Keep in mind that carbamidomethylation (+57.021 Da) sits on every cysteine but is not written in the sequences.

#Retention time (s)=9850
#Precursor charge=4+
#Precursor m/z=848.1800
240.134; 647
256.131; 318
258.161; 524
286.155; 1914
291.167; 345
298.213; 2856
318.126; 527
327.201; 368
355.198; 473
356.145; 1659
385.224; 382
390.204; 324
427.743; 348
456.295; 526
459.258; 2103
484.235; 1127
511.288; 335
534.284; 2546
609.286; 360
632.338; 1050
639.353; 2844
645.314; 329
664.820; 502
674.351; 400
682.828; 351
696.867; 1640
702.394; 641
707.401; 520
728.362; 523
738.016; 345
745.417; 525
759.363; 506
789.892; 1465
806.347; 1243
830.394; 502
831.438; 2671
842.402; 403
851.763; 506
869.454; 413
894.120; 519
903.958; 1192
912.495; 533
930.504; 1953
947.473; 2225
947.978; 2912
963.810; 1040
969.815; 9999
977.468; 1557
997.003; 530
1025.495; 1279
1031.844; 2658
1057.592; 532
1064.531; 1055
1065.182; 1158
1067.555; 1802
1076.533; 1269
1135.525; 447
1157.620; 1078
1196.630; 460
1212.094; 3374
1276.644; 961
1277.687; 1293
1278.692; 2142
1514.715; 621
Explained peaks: 702.394 (y5) | 831.438 (y6) | 930.504 (y7) | 1067.555 (y8) | 534.284 (y8++) | 1277.687 (y10) | 639.353 (y10++) | 696.867 (y11++) | 789.892 (y13++) | 903.958 (y15++) | 947.473 (y16++) | 997.003 (y17++) | 1212.094 (y21++) | 894.120 (y23+++) | 1064.531 (y27+++) | 298.213 (b3) | 286.155 (y2-H2O) | 912.495 (y7-H2O) | 355.198 (EKP internal) | 356.145 (PEE internal) | 385.224 (VVW internal) | 728.362 (PEEKPF internal) | 947.978 (y16++ iso1)
Hits:
  VVVWPEEKPFEGVSLDADDPIHVEWVLER: 0.99
Monoisotopic mass: 3388.6980 Da
Intensity explained: 48%
Backbone bonds with an ion: 14 of 28
Protein match: NEDD8-activating enzyme E1 catalytic subunit (rfl-1, Q19360)
Residues: 229-257
Protein's organism: Caenorhabditis elegans
Precursor neutral mass: 3388.691 Da

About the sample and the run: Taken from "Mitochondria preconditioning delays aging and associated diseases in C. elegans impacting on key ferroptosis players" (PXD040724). Taxonomy: Caenorhabditis elegans. Conditions of this sample: material: whole worms; extract: tryptic digest of worm lysate. Proteins were digested with trypsin. Acquisition instrument: Q Exactive.